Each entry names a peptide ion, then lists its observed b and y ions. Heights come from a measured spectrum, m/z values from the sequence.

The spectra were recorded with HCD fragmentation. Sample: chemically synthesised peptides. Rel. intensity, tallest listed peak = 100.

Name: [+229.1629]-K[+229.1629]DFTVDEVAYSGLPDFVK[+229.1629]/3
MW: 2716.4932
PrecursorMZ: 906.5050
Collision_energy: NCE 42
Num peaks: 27
294.218 2 b1++
351.731 32 b2++
376.276 42 y1
417.750 2 y5++
425.265 7 b3++
475.344 15 y2
475.789 16 b4++
525.323 10 b5++
582.837 100 b6++
587.428 4 b1
622.413 27 y3
647.358 79 b7++
696.892 24 b8++
702.455 7 b2
732.411 14 b9++
737.440 8 y4
834.492 23 y5
849.523 2 b3
950.571 2 b4
1004.598 2 y7
1008.530 1 y16++
1049.640 1 b5
1091.630 2 y8
1164.667 7 b6
1293.709 4 b7
1392.777 2 b8
1463.815 1 b9

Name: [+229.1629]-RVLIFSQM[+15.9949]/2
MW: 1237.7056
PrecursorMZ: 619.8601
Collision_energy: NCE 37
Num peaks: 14
166.053 66 y1
294.112 7 y2
356.258 28 b4++
381.144 10 y3
386.271 24 b1
429.792 52 b5++
473.308 62 b6++
485.340 9 b2
537.337 100 b7++
598.424 37 b3
711.508 68 b4
858.576 64 b5
945.608 63 b6
1073.667 23 b7

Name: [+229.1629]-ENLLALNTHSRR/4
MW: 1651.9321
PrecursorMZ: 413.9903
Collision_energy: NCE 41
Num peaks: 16
175.119 21 y1
278.159 3 y4++
328.683 2 y5++
331.220 17 y2
359.213 39 b1
385.704 7 y6++
418.252 2 y3
442.246 6 y7++
473.256 100 b2
477.765 17 y8++
534.307 3 y9++
555.311 2 y4
586.340 33 b3
656.359 1 y5
699.424 3 b4
770.402 1 y6

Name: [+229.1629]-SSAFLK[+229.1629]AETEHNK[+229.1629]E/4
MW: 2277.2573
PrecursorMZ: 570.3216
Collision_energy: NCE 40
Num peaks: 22
148.060 5 y1
317.202 13 b1
378.714 46 y4++
404.234 7 b2
443.235 2 y5++
475.271 34 b3
493.759 5 y6++
505.318 58 y2
546.845 63 b6++
553.975 12 b11+++
582.363 41 b7++
591.989 18 b12+++
619.361 97 y3
622.340 41 b4
646.884 77 b8++
697.408 41 b9++
735.424 12 b5
756.420 29 y4
761.930 100 b10++
772.428 5 y9++
885.463 6 y5
986.510 6 y6

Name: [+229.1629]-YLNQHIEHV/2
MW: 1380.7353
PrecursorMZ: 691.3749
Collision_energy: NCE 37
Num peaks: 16
255.145 82 y2
384.188 22 y3
393.234 19 b1
443.243 66 b5++
497.272 6 y4
499.785 18 b6++
506.318 19 b2
564.306 38 b7++
620.361 31 b3
632.835 12 b8++
634.331 4 y5
748.419 100 b4
885.478 64 b5
989.516 2 y8
998.562 19 b6
1127.605 19 b7

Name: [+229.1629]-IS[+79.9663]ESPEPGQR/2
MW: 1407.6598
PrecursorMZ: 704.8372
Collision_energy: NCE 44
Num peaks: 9
175.119 35 y1
303.178 4 y2
343.254 22 b1
360.199 2 y3
457.252 100 y4
586.294 2 y5
683.347 10 y6
770.379 13 y7
899.422 3 y8

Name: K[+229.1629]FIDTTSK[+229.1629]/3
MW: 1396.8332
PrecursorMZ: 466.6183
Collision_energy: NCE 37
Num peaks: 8
376.276 60 y1
463.308 87 y2
505.334 100 b2
564.355 35 y3
618.418 16 b3
665.403 15 y4
733.445 26 b4
780.430 17 y5